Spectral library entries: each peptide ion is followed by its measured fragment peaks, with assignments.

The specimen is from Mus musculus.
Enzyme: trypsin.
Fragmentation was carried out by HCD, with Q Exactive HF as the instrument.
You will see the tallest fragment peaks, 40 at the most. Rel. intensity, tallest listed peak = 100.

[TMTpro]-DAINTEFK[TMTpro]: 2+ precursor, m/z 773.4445
120.081 16 F immonium
136.062 14
136.076 19
138.055 14
152.057 12
158.093 9
167.082 14
175.119 32
227.103 9
230.170 79
232.177 14
233.180 16
305.215 67 tag ion
322.241 10
323.225 63
348.257 9
381.213 9
388.288 36
418.299 9
420.242 89 b1
425.239 11
433.273 10
451.320 100 y1
457.211 17
463.284 13 a2
491.279 65 b2
546.358 11
548.374 9
576.368 18 a3
598.389 46 y2
604.363 40 b3
718.406 31 b4
727.432 18 y3
819.454 12 b5
828.478 13 y4
942.523 17 y5
948.498 25 b6
1126.645 11 y7
1389.764 11
1390.764 19
Confidence: 0.99